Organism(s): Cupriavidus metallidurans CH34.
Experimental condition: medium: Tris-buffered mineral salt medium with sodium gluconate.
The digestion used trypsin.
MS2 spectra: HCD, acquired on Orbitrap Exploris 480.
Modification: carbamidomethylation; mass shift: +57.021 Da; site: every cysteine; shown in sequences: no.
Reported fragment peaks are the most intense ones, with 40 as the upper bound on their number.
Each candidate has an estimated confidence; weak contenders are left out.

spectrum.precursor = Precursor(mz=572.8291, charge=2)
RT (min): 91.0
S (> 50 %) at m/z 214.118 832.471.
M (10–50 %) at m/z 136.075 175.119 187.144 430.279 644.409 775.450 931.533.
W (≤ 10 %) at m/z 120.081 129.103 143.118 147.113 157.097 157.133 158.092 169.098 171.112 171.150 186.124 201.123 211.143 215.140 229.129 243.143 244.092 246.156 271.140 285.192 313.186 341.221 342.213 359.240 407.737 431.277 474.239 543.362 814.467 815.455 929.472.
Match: GGVVGMTLAIAR
Estimated confidence: 99%
Mods: none
Calculated mass: 1143.6434 Da
Mass error: +0.2 ppm
Intensity explained: 81%
Bond coverage: 9 of 11
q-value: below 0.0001
Measured neutral mass: 1143.644 Da
Order not fixed by the main ion series: G1-V3
Annotated peaks: internal GV-CO 129.103 | internal GV 157.097 | y1-NH3 158.092 | y1 175.119 | a3 186.124 | internal TL-CO 187.144 | b3 214.118 | internal TL 215.140 | y2-NH3 229.129 | y2 246.156 | a4 285.192 | b4 313.186 | y3-NH3 342.213 | y3 359.240 | y8-H2O++ 407.737 | y4 430.279 | y5 543.362 | y6 644.409 | y7 775.450 | y8-H2O 814.467 | y8 832.471 | y9 931.533